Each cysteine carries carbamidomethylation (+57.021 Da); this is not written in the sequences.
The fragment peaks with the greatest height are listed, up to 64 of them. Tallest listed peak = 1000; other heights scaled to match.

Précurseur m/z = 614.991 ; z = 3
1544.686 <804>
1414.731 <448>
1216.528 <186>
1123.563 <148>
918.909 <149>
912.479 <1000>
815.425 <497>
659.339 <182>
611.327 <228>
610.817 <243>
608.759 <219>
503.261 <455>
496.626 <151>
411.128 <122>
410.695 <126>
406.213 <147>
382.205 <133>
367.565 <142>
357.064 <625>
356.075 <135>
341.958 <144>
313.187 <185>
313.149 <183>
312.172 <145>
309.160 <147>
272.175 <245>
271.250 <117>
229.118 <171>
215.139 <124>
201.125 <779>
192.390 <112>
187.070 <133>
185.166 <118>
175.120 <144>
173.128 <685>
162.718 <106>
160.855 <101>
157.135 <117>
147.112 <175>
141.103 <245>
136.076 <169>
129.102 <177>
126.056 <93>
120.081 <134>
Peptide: SIVEPPPPNPPLSQENK, probability 99%
Mods: none
Molecular formula: C82H131N21O27
Monoisotopic mass: 1841.9523 Da
Share of listed intensity explained: 44%
From protein: Histone-lysine N-methyltransferase 2C-like (LOC113500809, A0A7E5W9Z4)
Organism: Trichoplusia ni
Peaks accounted for: 129.102 [y1-H2O]; 147.112 [y1]; 173.128 [a2]; 201.125 [b2]; 503.261 [int(PPPPN)]; 610.817 [y11++]; 659.339 [y12++]; 815.425 [y7]; 912.479 [y8]; 1123.563 [y10]; 1414.731 [y13]

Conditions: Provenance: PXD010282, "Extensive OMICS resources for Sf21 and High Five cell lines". Species in the dataset: Spodoptera frugiperda and Trichoplusia ni. Conditions of this sample: strain: High Five; material: cells; extract: tryptic peptides, high pH reversed-phase prefractionated; method: MaxQuant Andromeda peak list, HCD FTMS. The protease here was trypsin. Processing: isotope clusters collapsed and converted to charge 1; other peaks left as measured.